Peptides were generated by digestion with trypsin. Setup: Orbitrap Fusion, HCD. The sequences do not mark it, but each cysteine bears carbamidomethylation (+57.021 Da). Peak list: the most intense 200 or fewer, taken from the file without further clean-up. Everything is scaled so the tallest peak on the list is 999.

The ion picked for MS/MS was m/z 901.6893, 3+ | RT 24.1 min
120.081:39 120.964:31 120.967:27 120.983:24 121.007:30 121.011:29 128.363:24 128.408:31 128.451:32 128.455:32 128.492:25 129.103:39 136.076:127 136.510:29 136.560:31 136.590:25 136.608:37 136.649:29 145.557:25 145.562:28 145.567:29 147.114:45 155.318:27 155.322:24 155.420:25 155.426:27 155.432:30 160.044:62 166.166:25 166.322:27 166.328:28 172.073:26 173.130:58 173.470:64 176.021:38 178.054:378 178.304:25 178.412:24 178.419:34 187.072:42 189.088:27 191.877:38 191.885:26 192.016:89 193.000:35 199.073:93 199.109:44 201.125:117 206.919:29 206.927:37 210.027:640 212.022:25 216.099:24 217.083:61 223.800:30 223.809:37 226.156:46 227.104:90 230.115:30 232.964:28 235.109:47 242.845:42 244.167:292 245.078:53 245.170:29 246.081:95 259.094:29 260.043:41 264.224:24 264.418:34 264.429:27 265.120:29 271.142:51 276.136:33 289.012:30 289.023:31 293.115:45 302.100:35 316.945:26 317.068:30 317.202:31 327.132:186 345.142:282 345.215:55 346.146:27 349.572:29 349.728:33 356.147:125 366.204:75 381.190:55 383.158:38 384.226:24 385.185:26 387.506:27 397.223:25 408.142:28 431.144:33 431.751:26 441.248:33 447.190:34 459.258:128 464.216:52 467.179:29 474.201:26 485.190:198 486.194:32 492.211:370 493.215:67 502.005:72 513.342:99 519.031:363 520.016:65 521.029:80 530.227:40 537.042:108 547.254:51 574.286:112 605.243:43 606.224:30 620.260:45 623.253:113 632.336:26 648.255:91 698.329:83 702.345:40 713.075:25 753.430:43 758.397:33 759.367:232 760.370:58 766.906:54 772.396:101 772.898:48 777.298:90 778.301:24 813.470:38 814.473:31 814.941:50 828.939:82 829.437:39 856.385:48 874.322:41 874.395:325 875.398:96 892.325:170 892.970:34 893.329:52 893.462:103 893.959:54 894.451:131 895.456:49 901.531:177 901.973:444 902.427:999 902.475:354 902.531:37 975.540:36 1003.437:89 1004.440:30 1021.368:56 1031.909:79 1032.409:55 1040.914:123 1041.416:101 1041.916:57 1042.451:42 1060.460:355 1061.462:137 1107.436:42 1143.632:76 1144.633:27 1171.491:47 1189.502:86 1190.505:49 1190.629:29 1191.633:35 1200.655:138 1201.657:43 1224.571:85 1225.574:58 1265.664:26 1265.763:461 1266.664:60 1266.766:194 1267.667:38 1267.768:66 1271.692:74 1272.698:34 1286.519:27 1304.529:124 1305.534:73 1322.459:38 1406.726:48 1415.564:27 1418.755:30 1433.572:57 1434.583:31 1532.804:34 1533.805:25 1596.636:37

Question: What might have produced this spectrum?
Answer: DTQFMPEEEYEDEGEDGQDGGTPK (99%)

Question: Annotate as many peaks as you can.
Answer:
120.08: immonium F
129.10: y1-H2O
136.08: immonium Y
147.11: y1
189.09: a2
199.07: b2-H2O
216.10: int. GGT
217.08: b2
226.16: y2-H2O
244.17: y2
245.17: y2 iso1
302.10: int. DEG
327.13: b3-H2O
345.14: b3
345.22: y3
346.15: b3 iso1
356.15: int. PEE
384.23: y4-H2O
408.14: int. YED
431.14: int. EDEG
441.25: y5-H2O
459.26: y5
464.22: a4
474.20: b4-H2O
485.19: int. PEEE
486.19: int. PEEE iso1
492.21: b4
493.22: b4 iso1
574.29: y6
605.24: b5-H2O
606.22: b5-NH3
623.25: b5
648.26: int. PEEEY
702.35: y7
759.37: y8
760.37: y8 iso1
777.30: int. PEEEYE
778.30: int. PEEEYE iso1
856.39: y9-H2O
874.40: y9
875.40: y9 iso1
1003.44: y10
1004.44: y10 iso1
1031.91: y19-H2O²⁺
1032.41: y19-H2O²⁺ iso1
1040.91: y19²⁺
1041.42: y19²⁺ iso1
1041.92: y19²⁺ iso2
1042.45: y11-H2O
1060.46: y11
1061.46: y11 iso1
1107.44: b9
1171.49: y12-H2O
1189.50: y12
1190.51: y12 iso1
1286.52: y13-H2O
1304.53: y13
1305.53: y13 iso1
1415.56: y14-H2O
1433.57: y14
1434.58: y14 iso1
1596.64: y15

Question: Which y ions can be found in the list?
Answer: y1, y2, y3, y5, y6, y7, y8, y9, y10, y11, y12, y13, y14, y15 and y19.

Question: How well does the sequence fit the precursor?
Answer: Referenced to the computed m/z of 901.6889, the error is +0.4 ppm.

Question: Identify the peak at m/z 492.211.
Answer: The signal at m/z 492.211 corresponds to b4, namely the first 4 residues (DTQF), charge 1+.

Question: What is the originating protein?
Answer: Hypothetical (Tetraheme) protein (KSMBR1_1463, Q1PZE9, Kuenenia stuttgartiensis), residues 235 to 258; it is shared, with other genes numbering 1.